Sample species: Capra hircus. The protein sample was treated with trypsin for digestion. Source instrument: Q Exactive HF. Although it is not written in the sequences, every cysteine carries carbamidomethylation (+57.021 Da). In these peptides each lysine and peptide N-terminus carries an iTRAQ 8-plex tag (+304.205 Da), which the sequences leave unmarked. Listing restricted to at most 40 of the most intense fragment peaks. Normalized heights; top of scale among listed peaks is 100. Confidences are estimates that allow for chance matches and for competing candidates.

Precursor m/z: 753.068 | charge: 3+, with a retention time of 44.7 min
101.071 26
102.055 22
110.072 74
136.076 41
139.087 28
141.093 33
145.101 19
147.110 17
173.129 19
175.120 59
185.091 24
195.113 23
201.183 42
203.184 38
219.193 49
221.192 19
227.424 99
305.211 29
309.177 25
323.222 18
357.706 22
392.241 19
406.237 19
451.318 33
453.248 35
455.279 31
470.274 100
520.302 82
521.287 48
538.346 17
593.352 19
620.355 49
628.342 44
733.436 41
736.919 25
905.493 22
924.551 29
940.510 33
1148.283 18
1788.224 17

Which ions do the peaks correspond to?
175.120 -> y1 +R, 470.274 -> y4 +PPT, 406.237 -> y7^2 +VEI, 940.510 -> y8 +E, 392.241 -> b1 +S, 521.287 -> b2 +E, 620.355 -> b3 +V, 733.436 -> b4 +I, 905.493 -> b6 +GD, 453.248 -> y4-NH3, 101.071 -> immonium Q, 102.055 -> immonium E, 305.211 -> intact tag

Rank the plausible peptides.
{"SEVIGDGNQIEVEIPPTR": "high"}

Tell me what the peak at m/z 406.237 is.
Assignment for m/z 406.237: y7^2, i.e. the last 7 residues (VEIPPTR), charge 2+.

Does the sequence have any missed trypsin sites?
Missed cleavages: none.

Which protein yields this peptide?
Phenylalanine--tRNA ligase beta subunit (FARSB, A0A8C2NP68), residues 338 to 355.

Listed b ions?
b1, b2, b3, b4 and b6.